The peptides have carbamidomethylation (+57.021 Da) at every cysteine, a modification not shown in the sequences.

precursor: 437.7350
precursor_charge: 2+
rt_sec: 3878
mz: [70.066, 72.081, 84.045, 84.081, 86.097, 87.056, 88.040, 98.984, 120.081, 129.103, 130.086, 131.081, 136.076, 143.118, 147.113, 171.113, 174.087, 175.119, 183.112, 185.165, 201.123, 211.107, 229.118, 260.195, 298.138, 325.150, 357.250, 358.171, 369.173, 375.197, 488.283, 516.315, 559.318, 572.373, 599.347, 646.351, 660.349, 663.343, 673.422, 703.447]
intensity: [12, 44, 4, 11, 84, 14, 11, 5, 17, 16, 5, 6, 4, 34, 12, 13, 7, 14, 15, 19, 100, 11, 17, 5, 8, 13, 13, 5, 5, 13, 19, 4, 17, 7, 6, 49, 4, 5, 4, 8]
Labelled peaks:
m/z 175.119: y1 +R
m/z 375.197: y3 +AE
m/z 488.283: y4 +L
m/z 559.318: y5 +A
m/z 646.351: y6 +S
m/z 229.118: b2 +DL
m/z 358.171: y3-NH3
m/z 211.107: b2-H2O
m/z 298.138: b3-H2O
m/z 369.173: b4-H2O
m/z 88.040: a1
m/z 201.123: a2
m/z 84.045: imm E-H2O
m/z 86.097: imm L/I
Best hit: DLSALAER, 0.99
Modifications: none; Molecular formula: C36H63N11O14; Theoretical neutral mass: 873.4556 Da; Cleavages seen: 5 of 7; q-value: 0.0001; Precursor neutral mass: 873.455 Da

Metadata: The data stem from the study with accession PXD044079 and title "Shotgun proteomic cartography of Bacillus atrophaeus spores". Sample source (organism): Bacillus atrophaeus ATCC 9372. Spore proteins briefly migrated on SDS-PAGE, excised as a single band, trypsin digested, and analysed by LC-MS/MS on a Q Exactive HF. The sample: strain: ATCC 9372; material: spores; extract: SDS-PAGE single band, trypsin digest. enzyme=trypsin. Measurements were performed with Q Exactive HF as the instrument.